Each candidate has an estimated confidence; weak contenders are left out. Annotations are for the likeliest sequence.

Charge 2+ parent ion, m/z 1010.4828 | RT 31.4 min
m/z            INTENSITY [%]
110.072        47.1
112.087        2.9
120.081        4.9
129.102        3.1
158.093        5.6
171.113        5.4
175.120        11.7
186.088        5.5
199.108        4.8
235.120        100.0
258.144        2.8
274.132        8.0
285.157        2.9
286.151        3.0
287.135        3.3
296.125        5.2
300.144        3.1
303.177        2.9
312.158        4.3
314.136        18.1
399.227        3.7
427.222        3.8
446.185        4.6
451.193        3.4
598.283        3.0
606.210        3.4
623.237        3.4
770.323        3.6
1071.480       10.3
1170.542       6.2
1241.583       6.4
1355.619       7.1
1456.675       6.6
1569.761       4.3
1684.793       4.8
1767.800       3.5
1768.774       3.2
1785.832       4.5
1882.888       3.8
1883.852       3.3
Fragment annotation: 175.120 [y1], 303.177 [y2], 623.237 [y4], 1071.480 [y8], 1170.542 [y9], 1241.583 [y10], 1355.619 [y11], 1456.675 [y12], 1569.761 [y13], 1684.793 [y14], 1785.832 [y15], 1882.888 [y16], 235.120 [b2], 451.193 [b4], 158.093 [y1-NH3], 286.151 [y2-NH3], 446.185 [y3-NH3], 606.210 [y4-NH3], 171.113 [internal AV], 186.088 [internal NA], 199.108 [internal PT], 258.144 [internal AVS], 285.157 [internal NAV], 287.135 [internal TNA], 296.125 [internal PTD-H2O], 314.136 [internal PTD], 427.222 [internal PTDL], 110.072 [imm(H)], 112.087 [imm(R-NH3)], 120.081 [imm(F)]
Peptide call: HPTDLTNAVSTIFC[+57.0215]C[+57.0215]QR (confident, 99%)
PTMs: carbamidomethylation on C14 and carbamidomethylation on C15
Molecular formula: C84H134N26O28S2
Calculated mass: 2018.9302 Da
Intensity explained: 89%
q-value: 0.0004
Species: Clonorchis sinensis
Order taken from the database: S10-F13

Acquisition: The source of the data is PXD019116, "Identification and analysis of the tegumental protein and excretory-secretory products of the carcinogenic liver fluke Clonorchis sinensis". Species listed for the study: Rattus norvegicus and Clonorchis sinensis. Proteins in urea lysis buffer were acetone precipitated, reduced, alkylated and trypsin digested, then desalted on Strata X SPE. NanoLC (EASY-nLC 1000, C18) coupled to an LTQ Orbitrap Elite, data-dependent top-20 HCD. Proteolytic enzyme: trypsin. Acquisition was done on LTQ Orbitrap Elite.